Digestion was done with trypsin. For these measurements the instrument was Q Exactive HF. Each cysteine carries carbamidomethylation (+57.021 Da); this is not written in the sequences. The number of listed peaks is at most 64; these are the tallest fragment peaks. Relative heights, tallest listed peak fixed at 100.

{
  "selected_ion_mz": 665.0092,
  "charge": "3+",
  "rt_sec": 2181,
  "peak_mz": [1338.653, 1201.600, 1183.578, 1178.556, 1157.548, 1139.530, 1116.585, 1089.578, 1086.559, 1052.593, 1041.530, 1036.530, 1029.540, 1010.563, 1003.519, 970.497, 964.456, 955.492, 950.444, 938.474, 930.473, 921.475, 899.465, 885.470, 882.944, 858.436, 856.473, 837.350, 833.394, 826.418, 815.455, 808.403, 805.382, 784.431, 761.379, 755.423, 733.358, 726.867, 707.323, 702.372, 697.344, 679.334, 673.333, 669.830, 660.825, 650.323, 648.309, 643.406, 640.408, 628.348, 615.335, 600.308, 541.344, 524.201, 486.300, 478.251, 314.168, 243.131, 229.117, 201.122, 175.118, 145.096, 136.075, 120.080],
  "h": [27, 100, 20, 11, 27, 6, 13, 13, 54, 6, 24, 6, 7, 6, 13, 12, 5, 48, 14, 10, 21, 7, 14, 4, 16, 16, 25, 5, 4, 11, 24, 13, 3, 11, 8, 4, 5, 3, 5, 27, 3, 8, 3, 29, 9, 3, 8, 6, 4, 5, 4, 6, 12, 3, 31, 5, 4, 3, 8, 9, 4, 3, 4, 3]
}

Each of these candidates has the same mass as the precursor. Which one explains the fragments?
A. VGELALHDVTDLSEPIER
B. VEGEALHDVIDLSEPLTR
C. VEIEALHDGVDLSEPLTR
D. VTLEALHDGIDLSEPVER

Selected: C, VEIEALHDGVDLSEPLTR.

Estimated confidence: secure
Peaks accounted for: {"175.118": "y1", "486.300": "y4", "615.335": "y5", "702.372": "y6", "815.455": "y7", "930.473": "y8", "1029.540": "y9", "1086.559": "y10", "1201.600": "y11", "1338.653": "y12", "669.830": "y12 2+", "826.418": "y15 2+", "882.944": "y16 2+", "229.117": "b2", "964.456": "b9", "1178.556": "b11", "1183.578": "y11-H2O", "660.825": "y12-H2O 2+", "938.474": "y17-H2O 2+", "201.122": "a2", "243.131": "int. EI", "314.168": "int. IEA"}